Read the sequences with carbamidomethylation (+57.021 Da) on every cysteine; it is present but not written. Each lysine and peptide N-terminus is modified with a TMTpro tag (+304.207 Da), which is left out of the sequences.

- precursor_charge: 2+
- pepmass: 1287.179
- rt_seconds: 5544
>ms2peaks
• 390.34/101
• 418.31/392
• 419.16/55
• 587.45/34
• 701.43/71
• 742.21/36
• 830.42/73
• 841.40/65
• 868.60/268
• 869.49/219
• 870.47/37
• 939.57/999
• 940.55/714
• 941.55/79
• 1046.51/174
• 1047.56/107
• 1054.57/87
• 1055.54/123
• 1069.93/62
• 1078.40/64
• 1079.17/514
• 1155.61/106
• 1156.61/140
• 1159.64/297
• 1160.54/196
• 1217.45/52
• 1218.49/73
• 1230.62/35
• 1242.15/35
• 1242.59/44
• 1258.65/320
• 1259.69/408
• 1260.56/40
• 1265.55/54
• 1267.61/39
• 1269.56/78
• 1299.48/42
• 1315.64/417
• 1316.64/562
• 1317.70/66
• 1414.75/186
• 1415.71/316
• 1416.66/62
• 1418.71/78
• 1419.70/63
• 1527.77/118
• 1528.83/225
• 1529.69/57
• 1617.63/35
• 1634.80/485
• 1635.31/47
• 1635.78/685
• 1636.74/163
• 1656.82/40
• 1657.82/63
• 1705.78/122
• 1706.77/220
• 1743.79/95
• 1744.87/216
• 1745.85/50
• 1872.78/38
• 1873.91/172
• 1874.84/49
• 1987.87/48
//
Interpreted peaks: [(587.45, "y5"), (868.60, "y8"), (939.57, "y9"), (1054.57, "y10"), (1155.61, "y11"), (1315.64, "y12"), (1414.75, "y13"), (1527.77, "y14"), (1656.82, "y15"), (1743.79, "y16"), (418.31, "b1"), (701.43, "b4"), (830.42, "b5"), (1046.51, "b7"), (1159.64, "b8"), (1258.65, "b9"), (1418.71, "b10"), (1634.80, "b12"), (1705.78, "b13"), (1873.91, "b15"), (390.34, "a1"), (1230.62, "a9"), (419.16, "b1 M+1"), (940.55, "y9 M+1"), (1047.56, "b7 M+1"), (1160.54, "b8 M+1"), (1419.70, "b10 M+1"), (1874.84, "b15 M+1")]
Candidate sequences:
1. LPGEESELVCTDAPALVEAIR: 99%
Elemental formula: C105[13C]7H186N26[15N]2O38S
Share of listed intensity explained: 54%
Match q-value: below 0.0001
Protein match: Methylthioribose-1-phosphate isomerase (mtnA, A0A291Q9K0)
Organism: Streptomyces formicae
Observed mass: 2572.343 Da

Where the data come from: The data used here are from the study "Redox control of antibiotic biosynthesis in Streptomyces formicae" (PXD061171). Origin (species): Streptomyces formicae. The sample: material: whole-cell biomass; medium: SFM agar; time: 5 days growth. Cleavage enzyme: trypsin. Precursors were fragmented using CID; instrument: Orbitrap Eclipse. Fragments were measured at unit resolution, so match them within 0.5 m/z.